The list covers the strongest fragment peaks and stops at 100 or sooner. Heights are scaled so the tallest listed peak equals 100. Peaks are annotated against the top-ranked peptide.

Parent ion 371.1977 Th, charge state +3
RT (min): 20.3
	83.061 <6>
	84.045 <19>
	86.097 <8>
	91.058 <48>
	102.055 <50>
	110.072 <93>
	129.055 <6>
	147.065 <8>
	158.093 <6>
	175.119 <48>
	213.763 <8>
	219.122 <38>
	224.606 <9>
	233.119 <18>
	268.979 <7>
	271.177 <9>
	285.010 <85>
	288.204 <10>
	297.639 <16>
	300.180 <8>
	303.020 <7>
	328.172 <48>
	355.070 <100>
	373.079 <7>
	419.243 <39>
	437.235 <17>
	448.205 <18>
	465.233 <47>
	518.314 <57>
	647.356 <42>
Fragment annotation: imm(E-H2O) at 84.05 | imm(L/I) at 86.10 | imm(E) at 102.06 | imm(H) at 110.07 | y_1-NH3 at 158.09 | y_1 at 175.12 | b_4-NH3 2+ at 224.61 | b_4 2+ at 233.12 | y_2-NH3 at 271.18 | y_2 at 288.20 | b_5 2+ at 297.64 | a_3 at 300.18 | b_3 at 328.17 | y_3 at 419.24 | a_4 at 437.24 | b_4-NH3 at 448.21 | b_4 at 465.23 | y_4 at 518.31 | y_5 at 647.36
Peptide call: RGNHEVMIR (near certain)
PTMs: none; Chemical formula: C45H78N18O13S; Mass error: -0.3 ppm; Intensity explained: 64%; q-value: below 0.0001; Measured neutral mass: 1110.571 Da; Order not fixed by the main ion series: R1-N3

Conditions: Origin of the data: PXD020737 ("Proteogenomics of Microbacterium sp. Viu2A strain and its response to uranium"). Sample origin: Microbacterium sp. Experimental condition: strain: Viu2A. Enzymatic digestion was performed using trypsin. Spectra were acquired on Q Exactive HF.